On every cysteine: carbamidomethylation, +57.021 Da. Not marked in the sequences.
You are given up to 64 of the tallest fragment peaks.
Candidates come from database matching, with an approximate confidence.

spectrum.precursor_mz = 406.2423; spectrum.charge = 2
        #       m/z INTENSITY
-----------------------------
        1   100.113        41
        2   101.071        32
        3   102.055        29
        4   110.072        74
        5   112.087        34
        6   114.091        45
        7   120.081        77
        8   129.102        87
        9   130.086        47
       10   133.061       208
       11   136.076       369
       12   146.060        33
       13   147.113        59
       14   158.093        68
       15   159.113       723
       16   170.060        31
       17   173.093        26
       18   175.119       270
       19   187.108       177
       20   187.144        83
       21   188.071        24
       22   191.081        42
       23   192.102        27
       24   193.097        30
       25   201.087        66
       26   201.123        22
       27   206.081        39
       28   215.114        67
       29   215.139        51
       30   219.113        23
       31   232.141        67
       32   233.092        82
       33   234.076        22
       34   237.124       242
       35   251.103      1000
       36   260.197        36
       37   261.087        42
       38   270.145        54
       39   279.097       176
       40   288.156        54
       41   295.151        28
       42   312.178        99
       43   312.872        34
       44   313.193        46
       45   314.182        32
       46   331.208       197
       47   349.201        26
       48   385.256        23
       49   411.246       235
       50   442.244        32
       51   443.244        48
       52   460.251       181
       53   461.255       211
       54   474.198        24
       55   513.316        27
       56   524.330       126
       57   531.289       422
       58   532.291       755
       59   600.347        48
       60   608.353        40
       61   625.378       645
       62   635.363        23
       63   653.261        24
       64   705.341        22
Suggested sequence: SVTLVHR
Chance of being right: 99%
Elemental formula: C35H62N12O10 | Calculated mass: 810.4712 Da | Precursor error: -1.4 ppm | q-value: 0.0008 | Species: Mycobacterium tuberculosis | Neutral mass: 810.470 Da | Order not fixed by the main ion series: S1-V2
Fragment annotation:
a2: 159.113
y5: 625.378
y1: 175.119
y3: 411.246
b2: 187.108
y4: 524.330
y2: 312.178
immonium H: 110.072
y1-NH3: 158.093
b3-H2O: 270.145
b3: 288.156
y5++: 313.193
y5-NH3: 608.353
immonium R-NH3: 112.087
y2-NH3: 295.151

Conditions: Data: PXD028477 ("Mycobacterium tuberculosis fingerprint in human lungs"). Organisms in this study: Homo sapiens and Mycobacterium tuberculosis H37Rv. Recorded for this sample: material: exhaled breath condensate; extract: total protein, trypsin digest. Proteins were digested with trypsin. The peptides were measured on Q Exactive HF-X.